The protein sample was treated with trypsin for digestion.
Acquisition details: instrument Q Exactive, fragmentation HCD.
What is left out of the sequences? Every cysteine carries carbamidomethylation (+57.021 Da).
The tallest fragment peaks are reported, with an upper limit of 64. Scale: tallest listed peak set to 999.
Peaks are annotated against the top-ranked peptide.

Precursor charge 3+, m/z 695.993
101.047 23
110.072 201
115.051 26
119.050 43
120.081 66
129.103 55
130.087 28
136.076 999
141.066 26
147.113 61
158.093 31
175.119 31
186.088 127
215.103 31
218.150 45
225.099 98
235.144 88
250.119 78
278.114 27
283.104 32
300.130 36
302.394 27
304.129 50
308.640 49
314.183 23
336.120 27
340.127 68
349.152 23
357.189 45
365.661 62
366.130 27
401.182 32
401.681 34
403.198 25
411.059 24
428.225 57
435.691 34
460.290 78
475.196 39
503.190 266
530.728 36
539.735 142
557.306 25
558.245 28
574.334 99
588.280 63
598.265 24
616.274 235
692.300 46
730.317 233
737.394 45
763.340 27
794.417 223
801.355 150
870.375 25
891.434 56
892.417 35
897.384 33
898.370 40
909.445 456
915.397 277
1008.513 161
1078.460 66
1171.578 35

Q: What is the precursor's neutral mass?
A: 2084.957 Da, calculated as (m/z − 1.00728) × 3.

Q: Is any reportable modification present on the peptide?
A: Yes. On the peptide: a diglycine remnant of ubiquitin on K15.

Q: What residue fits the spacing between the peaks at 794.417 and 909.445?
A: The two peaks differ by 115.028; this matches aspartate (D), residue mass 115.027.

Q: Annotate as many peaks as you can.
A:
immonium H 110.07
y1-H2O 129.10
y1-NH3 130.09
immonium Y 136.08
y1 147.11
int(NA-CO) 158.09
int(NA) 186.09
int(VD) 215.10
y2 218.15
b2 225.10
int(NY-CO) 250.12
int(NY) 278.11
int(NAN) 300.13
b5++ 308.64
int(K[GG]A) 314.18
int(DGY) 336.12
b3 340.13
int(ANY) 349.15
int(NK[GG]) 357.19
b6++ 365.66
int(SDY) 366.13
b7++ 401.18
int(NK[GG]A) 428.23
y3 460.29
a4 475.20
b4 503.19
b9-H2O++ 530.73
b9++ 539.74
y4-NH3 557.31
y4 574.33
a5 588.28
b5-H2O 598.27
b5 616.27
b6 730.32
y5 737.39
y6 794.42
b7 801.36
y7-H2O 891.43
y7-NH3 892.42
b8-H2O 897.38
b8-NH3 898.37
y7 909.45
b8 915.40
y8 1008.51
b9 1078.46
y9 1171.58

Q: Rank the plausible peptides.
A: HSDYINANYVDGYNK[GG]AK, confident, 99%

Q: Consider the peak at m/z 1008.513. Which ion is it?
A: The ion at m/z 1008.513 is y8, corresponding to the last 8 residues (VDGYNKAK), charge 1+.

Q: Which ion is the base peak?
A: m/z 136.076 is labelled immonium Y, which refers to the immonium ion of tyrosine.

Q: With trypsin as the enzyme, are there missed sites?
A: No missed sites.

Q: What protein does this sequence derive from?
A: Receptor-type tyrosine-protein phosphatase gamma (PTPRG, P23470), residues 903 to 919.